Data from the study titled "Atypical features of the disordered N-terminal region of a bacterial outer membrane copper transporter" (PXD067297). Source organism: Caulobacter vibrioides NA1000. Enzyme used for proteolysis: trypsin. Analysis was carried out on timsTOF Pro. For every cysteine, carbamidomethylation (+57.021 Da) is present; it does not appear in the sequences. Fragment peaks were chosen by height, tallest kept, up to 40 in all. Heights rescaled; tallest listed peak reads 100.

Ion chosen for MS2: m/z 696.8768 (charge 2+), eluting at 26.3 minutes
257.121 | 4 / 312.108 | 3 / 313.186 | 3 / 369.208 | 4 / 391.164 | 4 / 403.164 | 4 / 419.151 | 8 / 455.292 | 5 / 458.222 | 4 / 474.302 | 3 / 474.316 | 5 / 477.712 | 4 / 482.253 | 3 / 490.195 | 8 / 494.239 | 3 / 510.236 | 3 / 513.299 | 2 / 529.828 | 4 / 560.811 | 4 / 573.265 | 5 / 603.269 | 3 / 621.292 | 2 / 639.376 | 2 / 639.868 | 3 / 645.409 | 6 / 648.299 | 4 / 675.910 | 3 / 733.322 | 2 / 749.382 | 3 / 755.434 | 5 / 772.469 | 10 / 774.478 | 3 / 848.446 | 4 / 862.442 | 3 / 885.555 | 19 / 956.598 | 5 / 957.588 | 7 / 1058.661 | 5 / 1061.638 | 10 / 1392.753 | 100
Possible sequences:
#1 DGYTALQLGAGAKK [0.90]
Precursor error: -1.3 ppm
Intensity explained: 61%
Backbone bonds with an ion: 6 of 13
From protein: Large ribosomal subunit protein uL3 (rplC, Q9A8V3)
Position in protein: 49-62
Taxon: Caulobacter vibrioides
Measured neutral mass: 1391.739 Da
Order not shown by the fragments: G2-T4, Q7-L8, A10-K14
Fragment annotation: 474.302 (y5); 772.469 (y8); 885.555 (y9); 956.598 (y10); 639.376 (y13++); 621.292 (b6); 862.442 (b8); 755.434 (y8-NH3); 419.151 (b4-H2O); 490.195 (b5-H2O); 603.269 (b6-H2O); 1392.753 (p); 313.186 (internal ALQ)